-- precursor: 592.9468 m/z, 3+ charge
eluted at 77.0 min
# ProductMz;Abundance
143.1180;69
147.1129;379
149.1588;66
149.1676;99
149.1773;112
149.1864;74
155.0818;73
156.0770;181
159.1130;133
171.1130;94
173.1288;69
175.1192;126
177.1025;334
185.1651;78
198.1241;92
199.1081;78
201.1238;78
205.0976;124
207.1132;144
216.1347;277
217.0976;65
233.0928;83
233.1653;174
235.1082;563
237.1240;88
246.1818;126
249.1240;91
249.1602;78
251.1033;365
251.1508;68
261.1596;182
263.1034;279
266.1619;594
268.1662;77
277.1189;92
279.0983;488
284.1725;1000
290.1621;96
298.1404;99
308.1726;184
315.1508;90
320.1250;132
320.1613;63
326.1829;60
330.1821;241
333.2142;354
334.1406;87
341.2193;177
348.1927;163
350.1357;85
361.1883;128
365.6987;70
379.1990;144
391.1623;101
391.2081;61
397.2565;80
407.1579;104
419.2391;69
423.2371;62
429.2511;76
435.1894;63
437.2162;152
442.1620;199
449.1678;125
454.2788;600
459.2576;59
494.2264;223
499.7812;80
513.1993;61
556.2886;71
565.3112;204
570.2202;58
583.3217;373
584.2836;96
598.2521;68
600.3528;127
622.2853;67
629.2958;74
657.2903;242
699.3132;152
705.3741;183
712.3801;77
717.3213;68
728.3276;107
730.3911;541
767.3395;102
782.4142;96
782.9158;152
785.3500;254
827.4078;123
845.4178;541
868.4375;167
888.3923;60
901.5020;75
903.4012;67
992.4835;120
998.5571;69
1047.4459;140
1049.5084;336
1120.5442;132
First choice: SKYDYAGFDFEGIHK, firm
Modified residues: none; Elemental formula: C83H113N19O25; Monoisotopic mass: 1775.8155 Da; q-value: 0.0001; Protein: Uncharacterized protein (HMPREF0397_0701, D5RBW6); Protein's organism: Fusobacterium nucleatum; Neutral mass: 1775.819 Da; Order taken from the database: S1-K2
Assigned peaks:
mz,ion
284.1725,y2
454.2788,y4
266.1619,y2-18
730.3911,y6
845.4178,y7
147.1129,y1
583.3217,y5
1049.5084,y9
216.1347,b2
785.3500,b7
657.2903,b5
494.2264,b4
565.3112,y5-18
442.1620,internal YDY
308.1726,internal GIH
437.2162,internal EGIH
379.1990,b3
1047.4459,b9
1120.5442,y10
320.1250,internal GFD
361.1883,b3-18
449.1678,internal DFEG
827.4078,y7-18
992.4835,y8
728.3276,b6
407.1579,internal DYAG
767.3395,b7-18
391.1623,internal AGFD
198.1241,b2-18
334.1406,internal FEG
350.1357,internal DYA
397.2565,y3
199.1081,b2-17
712.3801,y6-18
629.2958,a5
365.6987,y6^2
513.1993,internal YDYA

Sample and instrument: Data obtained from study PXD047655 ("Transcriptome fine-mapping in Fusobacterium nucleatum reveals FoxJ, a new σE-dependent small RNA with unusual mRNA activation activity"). The material is from Fusobacterium nucleatum subsp. nucleatum ATCC 23726. Experimental condition: strain: ATCC 23726; material: cells; genome: NZ_CP028109.1. Enzymatic digestion was performed using trypsin. Instrument used: Orbitrap Fusion. Fragmentation used: HCD.